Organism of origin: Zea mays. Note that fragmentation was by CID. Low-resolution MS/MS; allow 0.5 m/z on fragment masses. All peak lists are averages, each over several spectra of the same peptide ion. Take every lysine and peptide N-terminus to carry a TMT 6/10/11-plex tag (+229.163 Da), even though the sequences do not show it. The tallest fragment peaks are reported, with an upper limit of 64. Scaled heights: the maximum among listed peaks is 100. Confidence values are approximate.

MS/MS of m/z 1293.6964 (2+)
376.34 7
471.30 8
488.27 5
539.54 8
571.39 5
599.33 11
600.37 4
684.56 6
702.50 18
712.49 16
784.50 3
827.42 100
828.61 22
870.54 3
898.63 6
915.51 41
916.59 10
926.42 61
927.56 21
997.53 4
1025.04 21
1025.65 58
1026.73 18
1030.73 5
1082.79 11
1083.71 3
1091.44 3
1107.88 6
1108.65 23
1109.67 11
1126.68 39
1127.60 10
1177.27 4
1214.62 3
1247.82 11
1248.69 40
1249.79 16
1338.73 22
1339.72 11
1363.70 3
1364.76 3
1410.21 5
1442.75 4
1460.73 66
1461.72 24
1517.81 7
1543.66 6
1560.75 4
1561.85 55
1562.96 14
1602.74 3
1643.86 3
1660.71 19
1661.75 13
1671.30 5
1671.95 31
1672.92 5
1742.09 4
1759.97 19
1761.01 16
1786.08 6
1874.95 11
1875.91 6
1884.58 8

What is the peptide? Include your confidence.
LQQLDVVTPDAFDNVYYK
Posterior probability: 99%

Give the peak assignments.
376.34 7 y1+
471.30 8 b2+
488.27 5 unknown
539.54 8 y2+
571.39 5 a3+
599.33 11 b3+
600.37 4 b3+ isotope
684.56 6 a4+
702.50 18 y3+
712.49 16 b4+
784.50 3 y4-NH3+
827.42 100 b5+
828.61 22 b5+ isotope
870.54 3 unknown
898.63 6 unknown
915.51 41 y5+
916.59 10 y5+ isotope
926.42 61 b6+
927.56 21 b6+ isotope
997.53 4 a7+
1025.04 21 unknown
1025.65 58 b7+
1026.73 18 b7+ isotope
1030.73 5 y6+
1082.79 11 unknown
1083.71 3 unknown
1091.44 3 unknown
1107.88 6 unknown
1108.65 23 b8-H2O+
1109.67 11 unknown
1126.68 39 b8+
1127.60 10 b8+ isotope
1177.27 4 unknown
1214.62 3 unknown
1247.82 11 unknown
1248.69 40 y8+
1249.79 16 y8+ isotope
1338.73 22 b10+
1339.72 11 b10+ isotope
1363.70 3 y9+
1364.76 3 y9+ isotope
1410.21 5 unknown
1442.75 4 y10-H2O+
1460.73 66 y10+
1461.72 24 y10+ isotope
1517.81 7 unknown
1543.66 6 y11-H2O+
1560.75 4 unknown
1561.85 55 y11+
1562.96 14 y11+ isotope
1602.74 3 unknown
1643.86 3 unknown
1660.71 19 y12+
1661.75 13 y12+ isotope
1671.30 5 unknown
1671.95 31 b13+
1672.92 5 b13+ isotope
1742.09 4 unknown
1759.97 19 y13+
1761.01 16 y13+ isotope
1786.08 6 b14+
1874.95 11 y14+
1875.91 6 y14+ isotope
1884.58 8 unknown